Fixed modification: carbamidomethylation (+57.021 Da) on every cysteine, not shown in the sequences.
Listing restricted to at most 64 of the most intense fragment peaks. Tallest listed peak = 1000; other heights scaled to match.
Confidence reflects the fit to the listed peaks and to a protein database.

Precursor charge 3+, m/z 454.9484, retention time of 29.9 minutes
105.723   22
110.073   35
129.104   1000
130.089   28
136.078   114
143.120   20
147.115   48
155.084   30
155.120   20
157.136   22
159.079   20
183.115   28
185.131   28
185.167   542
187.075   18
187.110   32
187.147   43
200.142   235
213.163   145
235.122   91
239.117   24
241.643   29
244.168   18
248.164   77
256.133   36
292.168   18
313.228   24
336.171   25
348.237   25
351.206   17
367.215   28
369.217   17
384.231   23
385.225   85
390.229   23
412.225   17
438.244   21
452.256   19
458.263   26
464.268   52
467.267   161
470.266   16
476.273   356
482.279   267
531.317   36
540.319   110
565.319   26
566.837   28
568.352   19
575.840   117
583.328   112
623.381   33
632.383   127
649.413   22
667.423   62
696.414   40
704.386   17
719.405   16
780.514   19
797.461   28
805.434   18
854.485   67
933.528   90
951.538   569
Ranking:
1. VLAKPGTITPHTK: very high
PTMs: none
Chemical formula: C62H107N17O17
Theoretical neutral mass: 1361.8031 Da
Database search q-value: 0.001
Protein: Elongation factor Tu (tuf, D1MX06)
Protein positions: 181-193
Organism: Carnobacterium maltaromaticum
Stretches of unproven order: none
Fragment matches: 147.12 y1, 248.16 y2, 385.23 y3, 482.28 y4, 241.64 y4^2, 583.33 y5, 292.17 y5^2, 696.41 y6, 797.46 y7, 854.49 y8, 951.54 y9, 476.27 y9^2, 540.32 y10^2, 575.84 y11^2, 384.23 y11^3, 632.38 y12^2, 213.16 b2, 667.42 b7, 780.51 b8, 129.10 y1-H2O, 130.09 y1-NH3, 367.22 y3-H2O, 464.27 y4-H2O, 565.32 y5-H2O, 390.23 y7-H2O^2, 933.53 y9-H2O, 467.27 y9-H2O^2, 531.32 y10-H2O^2, 566.84 y11-H2O^2, 623.38 y12-H2O^2, 649.41 b7-H2O, 185.17 a2, 155.08 internal PG, 157.14 internal LA-CO, 159.08 internal GT, 185.13 internal LA, 200.14 internal AK, 235.12 internal PH, 239.12 internal HT, 256.13 internal PGT, 313.23 internal LAK, 336.17 internal TPH, 369.22 internal PGTI, 470.27 internal PGTIT, 110.07 imm. H

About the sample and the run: Sample conditions: material: bacterial cells; medium: meat simulation medium; time: exponential growth phase. The digestion used trypsin. The instrument was Q Exactive HF-X, and the fragmentation method was HCD.